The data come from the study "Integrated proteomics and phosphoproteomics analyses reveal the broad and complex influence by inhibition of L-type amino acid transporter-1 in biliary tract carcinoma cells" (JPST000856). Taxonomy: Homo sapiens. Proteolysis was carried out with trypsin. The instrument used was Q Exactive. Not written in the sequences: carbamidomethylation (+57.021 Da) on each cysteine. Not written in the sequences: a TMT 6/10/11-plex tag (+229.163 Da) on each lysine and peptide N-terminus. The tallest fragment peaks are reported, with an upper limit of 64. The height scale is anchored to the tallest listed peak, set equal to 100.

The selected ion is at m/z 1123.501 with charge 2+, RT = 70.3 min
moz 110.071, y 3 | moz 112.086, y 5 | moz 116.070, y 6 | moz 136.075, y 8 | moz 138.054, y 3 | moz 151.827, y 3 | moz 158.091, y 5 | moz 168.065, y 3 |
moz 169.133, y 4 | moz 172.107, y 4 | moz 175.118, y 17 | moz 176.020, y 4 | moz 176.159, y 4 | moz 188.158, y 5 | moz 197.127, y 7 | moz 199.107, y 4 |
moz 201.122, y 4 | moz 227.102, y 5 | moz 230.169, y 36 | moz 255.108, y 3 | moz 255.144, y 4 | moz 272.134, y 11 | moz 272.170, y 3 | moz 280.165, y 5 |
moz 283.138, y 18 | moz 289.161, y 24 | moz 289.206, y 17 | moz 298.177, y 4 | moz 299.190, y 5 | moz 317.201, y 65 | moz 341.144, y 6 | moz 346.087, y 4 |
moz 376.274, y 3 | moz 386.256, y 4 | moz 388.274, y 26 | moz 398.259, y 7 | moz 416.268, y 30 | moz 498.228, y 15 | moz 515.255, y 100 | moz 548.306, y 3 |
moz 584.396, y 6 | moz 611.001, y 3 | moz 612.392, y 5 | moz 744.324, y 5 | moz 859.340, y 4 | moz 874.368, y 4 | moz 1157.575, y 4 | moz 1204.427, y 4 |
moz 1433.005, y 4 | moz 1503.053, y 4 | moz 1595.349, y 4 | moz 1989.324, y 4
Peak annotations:
* 515.26 = y4
* 317.20 = b1
* 230.17 = whole tag
* 416.27 = b2
* 388.27 = a2
* 289.16 = y2
* 175.12 = y1
* 289.21 = a1
* 498.23 = y4-NH3
* 272.13 = y2-NH3
* 197.13 = VP internal
* 398.26 = b2-H2O
* 341.14 = PEN internal
* 584.40 = a4
* 227.10 = PE internal
* 612.39 = b4
* 280.17 = PVT-H2O internal
* 744.32 = y6
* 158.09 = y1-NH3
* 112.09 = imm R-NH3
* 201.12 = VT internal
* 1204.43 = y10
* 298.18 = PVT internal
* 346.09 = DDD internal
* 1157.58 = b9
* 199.11 = PE-CO internal
* 169.13 = VP-CO internal
Candidate peptides:
  SVPVTVDDDDDDNDPENR (secure, 99%)
PTMs: only the fixed ones; Matched intensity: 79%; Bonds covered: 9 of 17; From protein: Transcriptional regulator ATRX (ATRX, P46100); Organism: Homo sapiens; Observed mass: 2244.987 Da; Stretches of unproven order: P3-V4, T5-D8, N13-D14, P15-E16